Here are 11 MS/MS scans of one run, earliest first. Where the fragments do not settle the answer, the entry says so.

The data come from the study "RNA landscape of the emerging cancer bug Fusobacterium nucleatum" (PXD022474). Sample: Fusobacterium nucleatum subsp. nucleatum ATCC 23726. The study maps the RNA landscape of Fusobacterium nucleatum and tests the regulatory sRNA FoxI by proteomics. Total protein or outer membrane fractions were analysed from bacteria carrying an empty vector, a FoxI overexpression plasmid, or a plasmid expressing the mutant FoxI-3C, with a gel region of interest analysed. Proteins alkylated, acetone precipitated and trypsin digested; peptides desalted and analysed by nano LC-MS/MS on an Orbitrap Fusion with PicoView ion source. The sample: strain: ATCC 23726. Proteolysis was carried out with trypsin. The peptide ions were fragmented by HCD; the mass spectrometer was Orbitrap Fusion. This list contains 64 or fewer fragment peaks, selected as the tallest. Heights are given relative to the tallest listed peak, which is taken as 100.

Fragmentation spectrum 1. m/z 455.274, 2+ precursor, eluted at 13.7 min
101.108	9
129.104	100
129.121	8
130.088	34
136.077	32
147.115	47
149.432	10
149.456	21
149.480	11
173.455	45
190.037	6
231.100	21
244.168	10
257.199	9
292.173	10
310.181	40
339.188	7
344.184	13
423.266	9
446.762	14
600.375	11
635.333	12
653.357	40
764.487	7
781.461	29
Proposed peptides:
  KKTEIYK [confident, 98%]
Molecular formula: C42H72N10O12
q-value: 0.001
Peak assignments:
101.108	9	a1
129.104	100	y1-H2O
129.121	8	none
130.088	34	y1-NH3
136.077	32	imm(Y)
147.115	47	y1
149.432	10	none
149.456	21	none
149.480	11	none
173.455	45	none
190.037	6	none
231.100	21	int TE
244.168	10	none
257.199	9	b2
292.173	10	b5-NH3 2+
310.181	40	y2
339.188	7	none
344.184	13	int TEI
423.266	9	y3
446.762	14	precursor-NH3 2+
600.375	11	b5
635.333	12	y5-H2O
653.357	40	y5
764.487	7	none
781.461	29	y6

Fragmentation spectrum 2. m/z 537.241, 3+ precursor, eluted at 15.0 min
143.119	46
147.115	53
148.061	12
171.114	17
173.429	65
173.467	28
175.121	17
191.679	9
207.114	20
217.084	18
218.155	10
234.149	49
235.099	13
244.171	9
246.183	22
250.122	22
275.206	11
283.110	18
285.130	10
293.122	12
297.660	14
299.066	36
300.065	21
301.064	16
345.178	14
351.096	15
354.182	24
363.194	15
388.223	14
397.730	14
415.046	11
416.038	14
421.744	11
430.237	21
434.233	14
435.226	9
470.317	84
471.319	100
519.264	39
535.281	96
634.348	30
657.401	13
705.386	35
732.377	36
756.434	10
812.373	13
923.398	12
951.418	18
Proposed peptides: none found

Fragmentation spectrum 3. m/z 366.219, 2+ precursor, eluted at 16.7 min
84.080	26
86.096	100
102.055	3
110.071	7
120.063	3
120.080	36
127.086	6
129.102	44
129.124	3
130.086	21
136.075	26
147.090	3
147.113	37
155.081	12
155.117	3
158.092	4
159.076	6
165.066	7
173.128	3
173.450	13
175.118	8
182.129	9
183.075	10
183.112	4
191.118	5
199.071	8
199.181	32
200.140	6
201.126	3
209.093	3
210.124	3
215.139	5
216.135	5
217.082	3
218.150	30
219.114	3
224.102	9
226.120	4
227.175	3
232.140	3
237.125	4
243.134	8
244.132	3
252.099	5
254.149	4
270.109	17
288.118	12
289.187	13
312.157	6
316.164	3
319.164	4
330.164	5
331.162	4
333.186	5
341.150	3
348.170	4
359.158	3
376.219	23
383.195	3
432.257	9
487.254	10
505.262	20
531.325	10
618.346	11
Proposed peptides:
  IIESAAK [confident, 98%]
Molecular formula: C32H58N8O11
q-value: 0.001
Peak assignments:
84.080	26	imm(K-NH3)
86.096	100	imm(L/I)
102.055	3	imm(E)
110.071	7	none
120.063	3	none
120.080	36	none
127.086	6	none
129.102	44	y1-H2O
129.124	3	none
130.086	21	y1-NH3
136.075	26	none
147.090	3	none
147.113	37	y1
155.081	12	none
155.117	3	none
158.092	4	none
159.076	6	int SA
165.066	7	none
173.128	3	none
173.450	13	none
175.118	8	none
182.129	9	none
183.075	10	none
183.112	4	none
191.118	5	none
199.071	8	int ES-H2O
199.181	32	a2
200.140	6	y2-H2O
201.126	3	y2-NH3
209.093	3	none
210.124	3	none
215.139	5	int IE-CO
216.135	5	none
217.082	3	int ES
218.150	30	y2
219.114	3	none
224.102	9	none
226.120	4	none
227.175	3	b2
232.140	3	none
237.125	4	none
243.134	8	int IE
244.132	3	y5-H2O 2+
252.099	5	none
254.149	4	none
270.109	17	int ESA-H2O
288.118	12	int ESA
289.187	13	y3
312.157	6	int IES-H2O
316.164	3	none
319.164	4	none
330.164	5	int IES
331.162	4	none
333.186	5	none
341.150	3	none
348.170	4	none
359.158	3	int ESAA
376.219	23	y4
383.195	3	none
432.257	9	none
487.254	10	y5-H2O
505.262	20	y5
531.325	10	none
618.346	11	y6

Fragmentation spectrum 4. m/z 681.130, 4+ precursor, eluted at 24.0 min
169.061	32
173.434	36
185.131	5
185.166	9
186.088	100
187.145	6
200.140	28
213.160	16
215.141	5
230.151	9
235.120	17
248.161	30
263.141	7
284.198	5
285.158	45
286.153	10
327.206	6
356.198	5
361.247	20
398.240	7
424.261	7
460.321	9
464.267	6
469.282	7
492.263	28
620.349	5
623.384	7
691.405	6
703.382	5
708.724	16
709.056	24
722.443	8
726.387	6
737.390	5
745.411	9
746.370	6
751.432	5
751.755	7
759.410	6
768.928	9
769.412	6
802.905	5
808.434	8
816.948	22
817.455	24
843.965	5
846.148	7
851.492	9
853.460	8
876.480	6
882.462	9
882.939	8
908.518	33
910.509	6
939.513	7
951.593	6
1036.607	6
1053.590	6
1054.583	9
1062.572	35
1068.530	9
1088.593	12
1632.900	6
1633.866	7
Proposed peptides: no reliable match
Seems to contain ions of: GQVLAKPGSIHPHTNFKGEVYVLTK (4+), giving 186.09 is b2, 248.16 is y2, 285.16 is b3, 361.25 is y3, 398.24 is b4, 722.44 is y6, 851.49 is y7, 1036.61 is y9

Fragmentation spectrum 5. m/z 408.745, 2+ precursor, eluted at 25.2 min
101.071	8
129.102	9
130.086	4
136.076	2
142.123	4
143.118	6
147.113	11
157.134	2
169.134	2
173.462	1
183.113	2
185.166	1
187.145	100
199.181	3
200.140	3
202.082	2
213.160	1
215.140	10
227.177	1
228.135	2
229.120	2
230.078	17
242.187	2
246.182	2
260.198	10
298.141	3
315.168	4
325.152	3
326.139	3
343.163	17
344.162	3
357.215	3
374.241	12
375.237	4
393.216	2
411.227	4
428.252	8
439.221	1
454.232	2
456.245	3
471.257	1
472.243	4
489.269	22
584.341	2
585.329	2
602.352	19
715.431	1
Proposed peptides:
  TIIDNLK [confident, 98%]
Molecular formula: C36H65N9O12
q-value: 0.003
Peak assignments:
101.071	8	none
129.102	9	y1-H2O
130.086	4	y1-NH3
136.076	2	none
142.123	4	none
143.118	6	none
147.113	11	y1
157.134	2	none
169.134	2	none
173.462	1	none
183.113	2	none
185.166	1	none
187.145	100	a2
199.181	3	int II-CO
200.140	3	int NL-CO
202.082	2	int DN-CO
213.160	1	none
215.140	10	b2
227.177	1	int II
228.135	2	int NL
229.120	2	int ID
230.078	17	int DN
242.187	2	y2-H2O
246.182	2	none
260.198	10	y2
298.141	3	none
315.168	4	none
325.152	3	none
326.139	3	none
343.163	17	int IDN
344.162	3	none
357.215	3	y3-NH3
374.241	12	y3
375.237	4	none
393.216	2	none
411.227	4	none
428.252	8	none
439.221	1	none
454.232	2	none
456.245	3	int IIDN
471.257	1	y4-H2O
472.243	4	y4-NH3
489.269	22	y4
584.341	2	y5-H2O
585.329	2	y5-NH3
602.352	19	y5
715.431	1	y6

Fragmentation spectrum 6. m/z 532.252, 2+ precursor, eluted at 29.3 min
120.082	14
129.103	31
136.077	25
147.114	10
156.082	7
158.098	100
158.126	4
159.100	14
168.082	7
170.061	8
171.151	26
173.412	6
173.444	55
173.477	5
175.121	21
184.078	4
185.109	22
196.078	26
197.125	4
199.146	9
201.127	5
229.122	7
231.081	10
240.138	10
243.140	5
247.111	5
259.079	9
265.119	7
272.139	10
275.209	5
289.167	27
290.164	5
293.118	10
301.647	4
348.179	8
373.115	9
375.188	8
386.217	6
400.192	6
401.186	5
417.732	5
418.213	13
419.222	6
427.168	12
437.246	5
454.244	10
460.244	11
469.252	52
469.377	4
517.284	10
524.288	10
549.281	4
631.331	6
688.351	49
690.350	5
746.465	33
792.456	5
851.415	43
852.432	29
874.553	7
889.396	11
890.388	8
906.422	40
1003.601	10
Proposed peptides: no reliable match

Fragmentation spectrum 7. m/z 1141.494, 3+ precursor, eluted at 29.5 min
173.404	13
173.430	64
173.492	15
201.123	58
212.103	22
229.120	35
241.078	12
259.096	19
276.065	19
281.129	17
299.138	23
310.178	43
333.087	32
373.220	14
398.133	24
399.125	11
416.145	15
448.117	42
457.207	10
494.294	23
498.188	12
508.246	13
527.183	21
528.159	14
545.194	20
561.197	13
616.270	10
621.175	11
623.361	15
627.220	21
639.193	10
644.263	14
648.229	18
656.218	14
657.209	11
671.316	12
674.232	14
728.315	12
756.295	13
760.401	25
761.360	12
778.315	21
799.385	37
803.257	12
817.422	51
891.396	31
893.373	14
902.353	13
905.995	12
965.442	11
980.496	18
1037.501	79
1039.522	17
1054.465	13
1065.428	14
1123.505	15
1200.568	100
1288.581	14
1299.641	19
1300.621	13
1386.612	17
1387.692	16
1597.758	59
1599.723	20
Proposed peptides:
  VEGDNEEEYLSIDC[Carbamidomethyl]GDPNSVYGYGHEALYK [probable, 90%]
Molecular formula: C148H212N36O56S
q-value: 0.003
Peak assignments:
173.404	13	none
173.430	64	none
173.492	15	none
201.123	58	a2
212.103	22	int PN
229.120	35	b2
241.078	12	none
259.096	19	none
276.065	19	int DC[Carbamidomethyl]
281.129	17	none
299.138	23	int PNS
310.178	43	y2
333.087	32	int DC[Carbamidomethyl]G
373.220	14	none
398.133	24	none
399.125	11	none
416.145	15	int EGDN
448.117	42	int DC[Carbamidomethyl]GD
457.207	10	none
494.294	23	y4
498.188	12	b5-NH3
508.246	13	none
527.183	21	none
528.159	14	none
545.194	20	none
561.197	13	none
616.270	10	none
621.175	11	none
623.361	15	none
627.220	21	b6-NH3
639.193	10	none
644.263	14	b6
648.229	18	none
656.218	14	none
657.209	11	none
671.316	12	none
674.232	14	none
728.315	12	none
756.295	13	none
760.401	25	y6
761.360	12	none
778.315	21	none
799.385	37	y14 2+
803.257	12	none
817.422	51	y7
891.396	31	none
893.373	14	none
902.353	13	b8
905.995	12	none
965.442	11	y17 2+
980.496	18	y8
1037.501	79	y9
1039.522	17	none
1054.465	13	none
1065.428	14	none
1123.505	15	none
1200.568	100	y10
1288.581	14	none
1299.641	19	y11
1300.621	13	none
1386.612	17	none
1387.692	16	none
1597.758	59	y14
1599.723	20	none

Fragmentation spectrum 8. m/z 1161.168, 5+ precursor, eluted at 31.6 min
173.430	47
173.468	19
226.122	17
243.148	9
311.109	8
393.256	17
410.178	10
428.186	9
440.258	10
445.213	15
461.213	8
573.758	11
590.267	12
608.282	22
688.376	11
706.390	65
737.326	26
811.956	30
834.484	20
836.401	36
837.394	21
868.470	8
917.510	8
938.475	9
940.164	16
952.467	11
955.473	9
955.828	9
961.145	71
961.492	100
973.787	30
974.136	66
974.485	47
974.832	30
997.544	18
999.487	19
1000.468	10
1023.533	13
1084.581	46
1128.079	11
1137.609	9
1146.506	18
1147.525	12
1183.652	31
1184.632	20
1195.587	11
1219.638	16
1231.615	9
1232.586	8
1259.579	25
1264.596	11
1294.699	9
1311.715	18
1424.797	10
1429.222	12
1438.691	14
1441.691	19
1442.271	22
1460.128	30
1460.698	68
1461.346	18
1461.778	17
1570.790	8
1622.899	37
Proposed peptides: no reliable match

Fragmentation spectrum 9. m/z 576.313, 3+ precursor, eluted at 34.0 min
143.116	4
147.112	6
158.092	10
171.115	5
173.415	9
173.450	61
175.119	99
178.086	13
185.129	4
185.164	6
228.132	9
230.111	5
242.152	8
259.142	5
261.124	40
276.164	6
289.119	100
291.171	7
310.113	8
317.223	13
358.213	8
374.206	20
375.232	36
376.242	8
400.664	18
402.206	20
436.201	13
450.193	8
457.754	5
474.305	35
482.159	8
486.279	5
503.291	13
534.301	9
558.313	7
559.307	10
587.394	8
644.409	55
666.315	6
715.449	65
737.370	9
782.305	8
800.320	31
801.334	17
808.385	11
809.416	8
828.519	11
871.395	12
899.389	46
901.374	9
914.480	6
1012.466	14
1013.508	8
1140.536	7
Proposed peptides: none found

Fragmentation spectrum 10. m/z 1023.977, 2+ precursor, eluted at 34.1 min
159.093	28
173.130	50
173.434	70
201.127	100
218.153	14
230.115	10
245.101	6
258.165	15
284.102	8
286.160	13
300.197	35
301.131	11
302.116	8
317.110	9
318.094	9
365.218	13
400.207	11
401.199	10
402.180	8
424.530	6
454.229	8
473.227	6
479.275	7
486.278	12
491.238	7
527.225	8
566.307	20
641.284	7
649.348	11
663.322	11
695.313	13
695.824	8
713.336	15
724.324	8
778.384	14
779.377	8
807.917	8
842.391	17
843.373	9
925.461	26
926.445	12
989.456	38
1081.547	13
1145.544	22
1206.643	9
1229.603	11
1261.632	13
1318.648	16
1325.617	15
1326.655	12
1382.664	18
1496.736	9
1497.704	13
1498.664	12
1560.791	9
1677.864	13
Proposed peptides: none found

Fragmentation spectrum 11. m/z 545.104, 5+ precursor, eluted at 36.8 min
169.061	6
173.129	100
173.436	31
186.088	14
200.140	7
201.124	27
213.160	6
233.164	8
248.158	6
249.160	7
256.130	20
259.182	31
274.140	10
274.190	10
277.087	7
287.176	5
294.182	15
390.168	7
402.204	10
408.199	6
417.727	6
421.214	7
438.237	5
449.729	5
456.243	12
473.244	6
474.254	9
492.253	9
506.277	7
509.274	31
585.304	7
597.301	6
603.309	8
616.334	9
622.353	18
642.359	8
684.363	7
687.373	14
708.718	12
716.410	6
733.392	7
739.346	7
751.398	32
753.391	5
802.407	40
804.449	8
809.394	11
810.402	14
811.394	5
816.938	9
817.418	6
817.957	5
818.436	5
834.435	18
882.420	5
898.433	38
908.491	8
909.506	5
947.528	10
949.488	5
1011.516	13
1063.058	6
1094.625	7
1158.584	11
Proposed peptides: unknown